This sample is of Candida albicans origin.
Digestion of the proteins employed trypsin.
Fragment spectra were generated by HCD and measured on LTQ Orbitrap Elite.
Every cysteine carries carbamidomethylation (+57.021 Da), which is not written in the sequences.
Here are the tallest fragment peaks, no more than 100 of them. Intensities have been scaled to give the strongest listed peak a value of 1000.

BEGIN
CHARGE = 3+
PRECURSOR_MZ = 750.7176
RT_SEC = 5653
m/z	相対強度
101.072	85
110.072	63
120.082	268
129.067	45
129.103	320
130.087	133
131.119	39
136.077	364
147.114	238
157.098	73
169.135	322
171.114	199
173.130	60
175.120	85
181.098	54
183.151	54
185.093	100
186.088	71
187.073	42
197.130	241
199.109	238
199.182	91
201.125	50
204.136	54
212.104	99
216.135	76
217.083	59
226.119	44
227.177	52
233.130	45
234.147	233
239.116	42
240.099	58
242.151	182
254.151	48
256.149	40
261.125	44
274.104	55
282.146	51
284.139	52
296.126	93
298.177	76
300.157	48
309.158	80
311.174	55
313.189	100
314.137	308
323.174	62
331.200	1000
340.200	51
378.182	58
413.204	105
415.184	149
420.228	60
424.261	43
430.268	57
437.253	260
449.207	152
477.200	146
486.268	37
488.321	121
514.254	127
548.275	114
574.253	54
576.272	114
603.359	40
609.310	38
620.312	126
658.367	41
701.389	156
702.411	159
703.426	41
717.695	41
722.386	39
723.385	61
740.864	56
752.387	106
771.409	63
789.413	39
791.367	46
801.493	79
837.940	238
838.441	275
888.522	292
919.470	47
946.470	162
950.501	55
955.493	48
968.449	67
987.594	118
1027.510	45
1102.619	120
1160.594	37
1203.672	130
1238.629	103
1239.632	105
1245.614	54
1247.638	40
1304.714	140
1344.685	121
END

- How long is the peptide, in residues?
  The peptide has 19 residues.

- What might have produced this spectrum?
  VPTDYPPNKPWTYNFVPSK [almost certain]

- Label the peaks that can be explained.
  immonium F (120.082), y1-H2O (129.103), y1-NH3 (130.087), immonium Y (136.077), y1 (147.114), y3-H2O++ (157.098), a2 (169.135), b2 (197.130), y2-H2O (216.135), y2 (234.147), internal-PTD-H2O (296.126), b3 (298.177), internal-PPN (309.158), y3-H2O (313.189), internal-PTD (314.137), y3 (331.200), internal-PNK (340.200), b4 (413.204), y4 (430.268), internal-PPNK (437.253), internal-PTDY (477.200), a5 (548.275), internal-PTDYP (574.253), b5 (576.272), y18+++ (717.695), y13++ (789.413), y14++ (837.940), y14++ isotope (838.441), y15++ (919.470), y8 (955.493), y17++ (1027.510), y10 (1238.629), y10 isotope (1239.632)